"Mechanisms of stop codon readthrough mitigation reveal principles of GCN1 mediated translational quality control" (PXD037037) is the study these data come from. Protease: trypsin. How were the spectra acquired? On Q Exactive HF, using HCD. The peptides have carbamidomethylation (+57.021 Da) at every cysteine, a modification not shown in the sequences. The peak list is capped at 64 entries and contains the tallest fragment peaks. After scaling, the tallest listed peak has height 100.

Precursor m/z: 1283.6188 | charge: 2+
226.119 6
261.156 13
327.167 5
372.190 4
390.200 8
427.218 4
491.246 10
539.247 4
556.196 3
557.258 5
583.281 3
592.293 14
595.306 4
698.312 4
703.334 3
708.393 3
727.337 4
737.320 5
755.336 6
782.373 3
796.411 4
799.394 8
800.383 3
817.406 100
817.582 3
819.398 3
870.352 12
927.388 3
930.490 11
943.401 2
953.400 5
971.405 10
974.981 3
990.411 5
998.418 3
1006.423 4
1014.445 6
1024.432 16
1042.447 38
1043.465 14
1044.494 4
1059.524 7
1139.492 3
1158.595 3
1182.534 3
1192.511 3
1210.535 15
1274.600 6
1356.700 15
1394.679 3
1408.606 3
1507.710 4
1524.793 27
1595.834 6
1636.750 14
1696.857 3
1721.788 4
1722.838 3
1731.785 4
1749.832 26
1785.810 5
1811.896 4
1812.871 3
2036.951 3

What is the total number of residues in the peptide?
Number of residues: 26.

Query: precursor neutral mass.
2565.223 Da, from (m/z − 1.00728) × 2.

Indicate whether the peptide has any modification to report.
No modification to report.

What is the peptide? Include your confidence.
GSGISESHDTAPAPTVEIPQTTEGGK (0.99)

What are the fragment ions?
817.406 [y(8)], 1042.447 [b(11)], 1524.793 [y(15)], 1749.832 [b(18)], 1024.432 [b(11)-H2O], 1210.535 [b(13)], 1356.700 [y(13)], 592.293 [y(6)], 1636.750 [b(17)], 261.156 [y(3)], 870.352 [b(9)], 930.490 [y(9)], 971.405 [b(10)], 491.246 [y(5)], 390.200 [y(4)], 799.394 [y(8)-H2O], 1059.524 [y(10)], 1595.834 [y(16)], 1014.445 [a(11)], 1274.600 [p-H2O²⁺], 226.119 [internal PQ], 755.336 [b(8)], 557.258 [internal PQTTE], 327.167 [internal PQT], 737.320 [b(8)-H2O], 953.400 [b(10)-H2O], 727.337 [a(8)], 1507.710 [b(16)], 595.306 [internal PAPTVE], 427.218 [internal PTVE], 1811.896 [y(18)], 372.190 [y(4)-H2O], 974.981 [y(19)²⁺], 703.334 [y(7)-NH3], 1696.857 [y(17)], 1182.534 [a(13)], 1158.595 [y(11)], 800.383 [y(8)-NH3], 1192.511 [b(13)-H2O], 1139.492 [b(12)]